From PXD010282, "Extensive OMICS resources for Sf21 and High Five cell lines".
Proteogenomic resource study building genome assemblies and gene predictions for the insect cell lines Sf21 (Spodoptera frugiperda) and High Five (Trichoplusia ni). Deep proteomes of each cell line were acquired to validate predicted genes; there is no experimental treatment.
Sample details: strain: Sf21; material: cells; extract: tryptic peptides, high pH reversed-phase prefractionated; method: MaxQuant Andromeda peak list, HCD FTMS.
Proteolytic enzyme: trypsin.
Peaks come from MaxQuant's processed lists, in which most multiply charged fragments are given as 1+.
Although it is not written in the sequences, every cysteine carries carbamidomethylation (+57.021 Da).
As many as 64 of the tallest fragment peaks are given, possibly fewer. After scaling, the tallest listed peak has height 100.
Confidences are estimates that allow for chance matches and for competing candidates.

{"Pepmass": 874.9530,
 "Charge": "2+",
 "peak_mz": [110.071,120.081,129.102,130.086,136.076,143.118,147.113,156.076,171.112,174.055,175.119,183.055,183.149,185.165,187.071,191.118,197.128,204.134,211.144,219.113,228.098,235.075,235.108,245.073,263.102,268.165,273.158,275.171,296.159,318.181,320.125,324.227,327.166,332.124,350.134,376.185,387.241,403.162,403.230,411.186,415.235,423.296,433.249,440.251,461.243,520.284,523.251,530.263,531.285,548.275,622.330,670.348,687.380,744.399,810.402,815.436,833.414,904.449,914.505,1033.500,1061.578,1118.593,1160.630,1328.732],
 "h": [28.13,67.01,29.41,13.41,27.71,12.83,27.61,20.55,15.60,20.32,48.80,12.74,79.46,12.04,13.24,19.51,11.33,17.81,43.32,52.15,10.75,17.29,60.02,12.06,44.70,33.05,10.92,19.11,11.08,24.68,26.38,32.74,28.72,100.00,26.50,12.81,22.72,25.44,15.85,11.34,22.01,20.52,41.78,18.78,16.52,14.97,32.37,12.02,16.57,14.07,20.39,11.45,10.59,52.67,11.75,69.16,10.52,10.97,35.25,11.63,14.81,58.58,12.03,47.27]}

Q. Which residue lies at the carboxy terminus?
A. Lysine (K).

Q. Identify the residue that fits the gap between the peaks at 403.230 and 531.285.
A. With a residue mass of 128.059, glutamine (Q) matches the gap of 128.055.

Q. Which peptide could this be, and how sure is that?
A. DFSAPIGFVAGGVQQAGK - 99%

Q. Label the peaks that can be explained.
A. 120.081 -> F immonium; 129.102 -> y1-H2O; 130.086 -> y1-NH3; 143.118 -> internal IG-CO; 147.113 -> y1; 171.112 -> internal IG; 183.149 -> internal PI-CO; 204.134 -> y2; 211.144 -> internal PI; 235.108 -> a2; 263.102 -> b2; 268.165 -> internal PIG; 275.171 -> y3; 318.181 -> internal IGF; 332.124 -> b3-H2O; 350.134 -> b3; 403.162 -> b4-H2O; 403.230 -> y4; 415.235 -> internal PIGF; 531.285 -> y5; 670.348 -> y7-NH3; 687.380 -> y7; 744.399 -> y8; 815.436 -> y9; 914.505 -> y10; 1061.578 -> y11; 1118.593 -> y12; 1328.732 -> y14

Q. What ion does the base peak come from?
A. The signal at m/z 332.124 is annotated b3-H2O: the first 3 residues (DFS), charge 1+ after loss of water.

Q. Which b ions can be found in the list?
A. b2 and b3.